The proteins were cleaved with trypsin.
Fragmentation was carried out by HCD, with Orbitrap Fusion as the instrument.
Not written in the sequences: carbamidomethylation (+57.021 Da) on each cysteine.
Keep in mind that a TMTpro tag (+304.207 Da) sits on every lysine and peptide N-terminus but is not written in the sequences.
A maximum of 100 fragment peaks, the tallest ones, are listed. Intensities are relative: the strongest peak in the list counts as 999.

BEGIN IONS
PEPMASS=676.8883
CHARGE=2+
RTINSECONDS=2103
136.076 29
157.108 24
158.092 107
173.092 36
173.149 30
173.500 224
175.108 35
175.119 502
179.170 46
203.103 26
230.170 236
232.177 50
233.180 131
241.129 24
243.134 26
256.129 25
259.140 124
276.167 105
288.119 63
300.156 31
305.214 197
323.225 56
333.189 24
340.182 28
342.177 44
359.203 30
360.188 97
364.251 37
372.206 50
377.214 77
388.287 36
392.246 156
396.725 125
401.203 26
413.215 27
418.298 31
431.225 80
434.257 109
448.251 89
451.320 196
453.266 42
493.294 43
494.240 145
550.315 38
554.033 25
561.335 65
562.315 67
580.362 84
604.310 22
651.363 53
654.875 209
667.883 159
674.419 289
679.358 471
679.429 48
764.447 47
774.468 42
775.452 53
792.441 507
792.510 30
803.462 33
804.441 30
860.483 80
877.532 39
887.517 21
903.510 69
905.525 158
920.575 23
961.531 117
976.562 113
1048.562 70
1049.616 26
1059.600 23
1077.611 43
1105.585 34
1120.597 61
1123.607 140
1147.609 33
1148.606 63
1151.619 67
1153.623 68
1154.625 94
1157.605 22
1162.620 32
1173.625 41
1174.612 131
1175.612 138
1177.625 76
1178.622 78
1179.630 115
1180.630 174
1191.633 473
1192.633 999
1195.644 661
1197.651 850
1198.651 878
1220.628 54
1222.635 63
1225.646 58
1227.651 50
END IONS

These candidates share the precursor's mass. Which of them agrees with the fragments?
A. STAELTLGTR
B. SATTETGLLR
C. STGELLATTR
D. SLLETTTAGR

The answer is C, STGELLATTR. Match counts for b and y ions: 8 for A, 3 for B, 17 for C and 3 for D.

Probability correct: 99%
Peaks accounted for: y1-18 = 157.108 | y1-17 = 158.092 | y1 = 175.119 | y2-17 = 259.140 | y2 = 276.167 | int. TGE = 288.119 | int. GEL = 300.156 | tag ion = 305.214 | y3-18 = 359.203 | y3-17 = 360.188 | a1 = 364.251 | y3 = 377.214 | b1 = 392.246 | int. TGEL = 401.203 | y4-17 = 431.225 | y4 = 448.251 | b2 = 493.294 | b3 = 550.315 | y5 = 561.335 | a4 = 651.363 | parent-18^2+ = 667.883 | y6 = 674.419 | b4 = 679.358 | a5 = 764.447 | b5 = 792.441 | y7 = 803.462 | y8 = 860.483 | a6 = 877.532 | b6-18 = 887.517 | b6 = 905.525 | y9 = 961.531 | b7 = 976.562 | a8 = 1049.616 | b8-18 = 1059.600 | b8 = 1077.611